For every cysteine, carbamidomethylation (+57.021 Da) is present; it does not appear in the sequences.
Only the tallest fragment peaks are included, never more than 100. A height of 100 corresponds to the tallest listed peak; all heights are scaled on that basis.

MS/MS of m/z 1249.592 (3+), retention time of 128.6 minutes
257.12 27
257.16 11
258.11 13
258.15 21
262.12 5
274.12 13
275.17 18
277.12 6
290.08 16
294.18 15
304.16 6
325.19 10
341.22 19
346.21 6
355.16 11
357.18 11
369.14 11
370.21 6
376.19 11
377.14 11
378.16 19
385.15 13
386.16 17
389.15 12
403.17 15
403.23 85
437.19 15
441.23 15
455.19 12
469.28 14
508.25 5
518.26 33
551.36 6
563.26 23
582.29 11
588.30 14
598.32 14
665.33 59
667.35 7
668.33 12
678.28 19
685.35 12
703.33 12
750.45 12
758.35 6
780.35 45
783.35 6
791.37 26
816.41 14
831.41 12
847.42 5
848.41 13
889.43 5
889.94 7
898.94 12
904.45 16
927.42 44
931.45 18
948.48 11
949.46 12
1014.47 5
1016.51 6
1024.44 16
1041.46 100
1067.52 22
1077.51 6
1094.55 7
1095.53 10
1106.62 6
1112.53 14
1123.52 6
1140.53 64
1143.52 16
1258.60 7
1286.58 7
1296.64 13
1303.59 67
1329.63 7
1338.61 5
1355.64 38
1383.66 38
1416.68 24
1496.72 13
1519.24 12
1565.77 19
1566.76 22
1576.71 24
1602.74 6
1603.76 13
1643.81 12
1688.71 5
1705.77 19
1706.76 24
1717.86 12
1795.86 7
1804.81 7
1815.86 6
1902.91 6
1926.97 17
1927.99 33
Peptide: VIQQESYTYKDPITEFVECLYVNFDFDGAQK - very high
Monoisotopic mass: 3745.7498 Da | Matched intensity: 65% | Cleavages seen: 24 of 30 | Source protein: Eukaryotic translation initiation factor 3 subunit E (EIF3E, P60228) | Position in protein: 280-310 | Protein's organism: Homo sapiens
Peak identities: 1041.46 (y9+), 403.23 (y4+), 1303.59 (y11+), 1140.53 (y10+), 665.33 (y6+), 780.35 (y7+), 927.42 (y8+), 1355.64 (b11+), 518.26 (y5+), 257.12 (internal QQ), 1416.68 (y12+), 1576.71 (y13+), 258.15 (y2-NH3+), 1705.77 (y14+), 341.22 (b3+), 378.16 (internal TEF), 1565.77 (b13+), 275.17 (y2+), 931.45 (b8-H2O+), 386.16 (internal QQE), 1024.44 (y9-NH3+), 290.08 (internal EC), 441.23 (internal PITE), 403.17 (internal ECL), 437.19 (internal CLY), 588.30 (internal PITEF), 598.32 (b5+), 469.28 (b4+), 1112.53 (b9+), 258.11 (internal QE), 385.15 (internal ECL-H2O), 848.41 (b7+), 274.12 (internal CL), 685.35 (b6+), 949.46 (b8+), 389.15 (internal VEC), 668.33 (b6-NH3+), 377.14 (internal NFD), 376.19 (internal EFV), 257.16 (y2-H2O+), 1804.81 (y15+), 667.35 (b6-H2O+), 889.94 (b15-NH3++), 1795.86 (b15+), 1286.58 (y11-NH3+), 346.21 (y3+), 370.21 (internal IQQ), 1077.51 (b18-NH3++), 277.12 (internal EF), 1123.52 (y10-NH3+), 262.12 (internal NF), 889.43 (b15-H2O++), 1688.71 (y14-NH3+), 1338.61 (b11-NH3+)
Probably co-isolated: VQEPGAVLLAQPGEALAEASGDFISTQYILDCVER, 3+, precursor 1249.63. Ions: 304.16 (y2+), 357.18 (b3+), 563.26 (y4+), 678.28 (y5+), 791.37 (y6+), 904.45 (y7+), 1067.52 (y8+), 1106.62 (b11+), 1383.66 (y11+), 1643.81 (y13+), 1815.86 (y15+)

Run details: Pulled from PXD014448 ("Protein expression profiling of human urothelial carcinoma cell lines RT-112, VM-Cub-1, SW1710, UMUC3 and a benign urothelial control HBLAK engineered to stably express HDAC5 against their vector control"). The sample originates from Homo sapiens. Recorded for this sample: strain: RT-112; material: cultured cells; genotype: empty vector control; health: urothelial carcinoma; medium: DMEM GlutaMAX with 10% fetal calf serum. Protein digestion was performed with trypsin. The instrument in this experiment was Q Exactive; ions were fragmented by HCD.